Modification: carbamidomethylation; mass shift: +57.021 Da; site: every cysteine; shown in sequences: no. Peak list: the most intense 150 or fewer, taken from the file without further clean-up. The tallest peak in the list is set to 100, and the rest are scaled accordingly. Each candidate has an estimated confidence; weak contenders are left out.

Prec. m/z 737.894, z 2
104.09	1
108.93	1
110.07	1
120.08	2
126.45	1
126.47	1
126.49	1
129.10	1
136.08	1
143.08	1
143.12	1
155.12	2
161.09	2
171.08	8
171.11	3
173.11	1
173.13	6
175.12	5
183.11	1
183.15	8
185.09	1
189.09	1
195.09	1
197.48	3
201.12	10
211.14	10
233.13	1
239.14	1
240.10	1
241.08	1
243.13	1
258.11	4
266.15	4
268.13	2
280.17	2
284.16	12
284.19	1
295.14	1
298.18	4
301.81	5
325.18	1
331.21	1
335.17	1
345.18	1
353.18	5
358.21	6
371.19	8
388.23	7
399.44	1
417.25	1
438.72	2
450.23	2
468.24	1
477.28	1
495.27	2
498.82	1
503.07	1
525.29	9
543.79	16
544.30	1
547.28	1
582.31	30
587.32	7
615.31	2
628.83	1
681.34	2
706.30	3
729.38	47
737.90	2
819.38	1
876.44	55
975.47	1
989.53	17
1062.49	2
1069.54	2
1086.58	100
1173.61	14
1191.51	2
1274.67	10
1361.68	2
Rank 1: LSTSPLFFGHGGVR
Probability: 99%
Modified residues: none
Elemental formula: C68H103N19O18
Theoretical neutral mass: 1473.7728 Da
Explained intensity: 86%
Cleavages seen: 12 of 13
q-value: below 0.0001
Ion assignments: immonium H (110.07), immonium F (120.08), ST-CO internal (161.09), ST-H2O internal (171.08), a2 (173.13), y1 (175.12), b2-H2O (183.11), PL-CO internal (183.15), SP internal (185.09), ST internal (189.09), GH internal (195.09), b2 (201.12), PL internal (211.14), SPL-H2O internal (280.17), b3-H2O (284.16), SPL internal (298.18), y3 (331.21), PLF internal (358.21), b4-H2O (371.19), y4 (388.23), y8²⁺ (438.72), b5-H2O (468.24), y9²⁺ (495.27), y5 (525.29), y10²⁺ (543.79), y10²⁺ M+1 (544.30), y6 (582.31), y11²⁺ (587.32), y12-H2O²⁺ (628.83), y13²⁺ (681.34), y7 (729.38), precursor²⁺ (737.90), y8 (876.44), y9 (989.53), b10-H2O (1069.54), y10 (1086.58), y11 (1173.61), y12 (1274.67), y13 (1361.68)

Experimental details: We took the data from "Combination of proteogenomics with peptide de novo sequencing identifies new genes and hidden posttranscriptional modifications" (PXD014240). The material is from Sordaria macrospora. Conditions of this sample: strain: R19027 (wild type); genotype: wild type; genome: PRJNA391581; material: mycelium; time: 7 days; medium: BMM liquid medium; method: trypsin digestion, pH 8. The peptides come from proteins digested with trypsin.